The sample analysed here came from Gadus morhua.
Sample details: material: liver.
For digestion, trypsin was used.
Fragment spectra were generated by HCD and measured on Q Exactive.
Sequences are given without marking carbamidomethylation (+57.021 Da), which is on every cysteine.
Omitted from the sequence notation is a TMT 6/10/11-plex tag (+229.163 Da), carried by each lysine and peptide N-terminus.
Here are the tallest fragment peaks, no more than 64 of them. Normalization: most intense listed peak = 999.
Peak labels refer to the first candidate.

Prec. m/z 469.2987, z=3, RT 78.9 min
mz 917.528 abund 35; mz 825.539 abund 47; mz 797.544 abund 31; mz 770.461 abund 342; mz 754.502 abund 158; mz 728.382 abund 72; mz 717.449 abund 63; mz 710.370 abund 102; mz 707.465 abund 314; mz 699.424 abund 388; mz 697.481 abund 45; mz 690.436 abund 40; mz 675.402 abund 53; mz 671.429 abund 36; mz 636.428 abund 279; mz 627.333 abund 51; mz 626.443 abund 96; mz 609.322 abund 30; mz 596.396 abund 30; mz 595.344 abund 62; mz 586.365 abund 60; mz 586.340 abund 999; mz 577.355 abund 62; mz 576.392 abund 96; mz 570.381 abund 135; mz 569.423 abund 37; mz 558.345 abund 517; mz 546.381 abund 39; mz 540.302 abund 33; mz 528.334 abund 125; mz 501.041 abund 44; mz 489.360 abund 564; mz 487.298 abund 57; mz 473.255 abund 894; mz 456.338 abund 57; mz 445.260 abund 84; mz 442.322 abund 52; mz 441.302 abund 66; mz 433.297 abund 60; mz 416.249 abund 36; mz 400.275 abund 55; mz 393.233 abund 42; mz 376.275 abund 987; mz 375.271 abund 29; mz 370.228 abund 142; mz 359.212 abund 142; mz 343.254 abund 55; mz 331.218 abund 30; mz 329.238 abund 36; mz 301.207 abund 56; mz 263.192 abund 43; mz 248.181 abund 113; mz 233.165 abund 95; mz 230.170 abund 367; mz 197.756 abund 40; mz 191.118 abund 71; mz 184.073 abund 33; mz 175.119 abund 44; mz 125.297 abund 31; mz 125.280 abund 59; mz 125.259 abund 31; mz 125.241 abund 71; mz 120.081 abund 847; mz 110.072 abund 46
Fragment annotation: 120.081 Imm-F | 230.170 tag ion | 331.218 a1+ | 359.212 b1+ | 376.275 y1+ | 445.260 a2+ | 473.255 b2+ | 489.360 y2+ | 558.345 a3+ | 586.340 b3+ | 636.428 y3+ | 671.429 a4+ | 690.436 y4-NH3+ | 699.424 b4+ | 707.465 y4+ | 770.461 b5+ | 917.528 b6+
Candidates, best first:
1) ENILAFIK, 99%
Modified residues: only the fixed ones | Elemental formula: C61[13C]8H114N12[15N]2O16 | Monoisotopic mass: 1404.8746 Da | Precursor error: -0.3 ppm | Share of listed intensity explained: 70% | Observed mass: 1404.874 Da | Residues whose order the peaks leave open: none